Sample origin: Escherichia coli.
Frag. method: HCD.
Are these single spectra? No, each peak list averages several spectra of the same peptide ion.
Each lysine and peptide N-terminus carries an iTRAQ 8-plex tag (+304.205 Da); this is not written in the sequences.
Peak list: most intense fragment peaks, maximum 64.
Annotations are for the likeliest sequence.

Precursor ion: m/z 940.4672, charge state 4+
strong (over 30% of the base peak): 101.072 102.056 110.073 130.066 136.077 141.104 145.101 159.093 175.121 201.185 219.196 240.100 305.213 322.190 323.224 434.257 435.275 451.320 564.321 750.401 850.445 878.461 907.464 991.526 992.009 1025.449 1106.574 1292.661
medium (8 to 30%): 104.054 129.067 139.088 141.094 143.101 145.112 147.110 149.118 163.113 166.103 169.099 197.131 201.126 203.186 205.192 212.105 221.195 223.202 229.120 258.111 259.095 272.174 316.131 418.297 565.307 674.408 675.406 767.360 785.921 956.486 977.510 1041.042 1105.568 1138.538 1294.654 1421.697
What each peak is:
y1	175.12
y2	322.19
y3	435.28
y4	564.32
y5	750.40
y6	878.46
y8	1106.57
y9	1292.66
y10	1421.70
b1	434.26
b2	565.31
b4	767.36
b6	1025.45
b7	1138.54
b8++	785.92
b9++	850.45
b10++	907.46
b13++	1041.04
b14++	1105.57
int. PA-CO	141.10
int. PA	169.10
int. VE-CO	201.13
int. NP	212.11
int. VE	229.12
int. EQ-H2O	240.10
int. EQ	258.11
int. EE	259.10
int. EW	316.13
imm. Q	101.07
imm. E	102.06
imm. M	104.05
imm. W	159.09
tag ion	305.21
Candidates:
#1 EMSDEELKENPAVEQEWDIQWEIFR (99%)
Calculated mass: 3757.8395 Da | Intensity explained: 54% | Source protein: Uncharacterized protein YjaG (yjaG, P32680) | Location: 138-162 | Stretches of unproven order: S3-D4, P11-V13, D18-I19